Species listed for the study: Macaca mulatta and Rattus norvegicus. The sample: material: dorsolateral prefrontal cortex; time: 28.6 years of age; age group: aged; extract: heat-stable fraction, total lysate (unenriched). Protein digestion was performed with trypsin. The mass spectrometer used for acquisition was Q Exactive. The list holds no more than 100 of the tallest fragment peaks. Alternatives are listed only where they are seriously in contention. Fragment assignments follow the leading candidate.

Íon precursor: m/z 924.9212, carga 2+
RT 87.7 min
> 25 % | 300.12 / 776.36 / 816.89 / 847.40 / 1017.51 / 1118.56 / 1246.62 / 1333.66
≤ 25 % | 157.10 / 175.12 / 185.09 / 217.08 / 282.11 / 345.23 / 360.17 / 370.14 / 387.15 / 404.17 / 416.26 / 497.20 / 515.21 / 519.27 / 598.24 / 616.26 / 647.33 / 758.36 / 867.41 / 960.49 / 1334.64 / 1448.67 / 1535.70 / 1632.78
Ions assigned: 1017.51 -> y10, 1118.56 -> y11, 847.40 -> y8, 300.12 -> int. DPS, 1333.66 -> y13, 776.36 -> y7, 816.89 -> y16(2+), 1246.62 -> y12, 282.11 -> int. DPS-H2O, 175.12 -> y1, 647.33 -> y6, 1448.67 -> y14, 1535.70 -> y15, 519.27 -> y5, 185.09 -> int. PS, 960.49 -> y9, 515.21 -> int. PSDSQ, 345.23 -> y3, 387.15 -> int. PSDS, 1632.78 -> y16, 758.36 -> y7-H2O, 157.10 -> int. PS-CO, 416.26 -> y4, 616.26 -> int. PSDSQT, 217.08 -> b2
ID: TDPSDSQTGLAEQCAGIR [99%]
Modified residues: none | Theoretical neutral mass: 1847.8320 Da | Share of listed intensity explained: 92% | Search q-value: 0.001 | Protein match: Cyclin-dependent kinase inhibitor 1B (CDKN1B, A0A1D5RC88) | Protein positions: 135-152 | Species: Macaca mulatta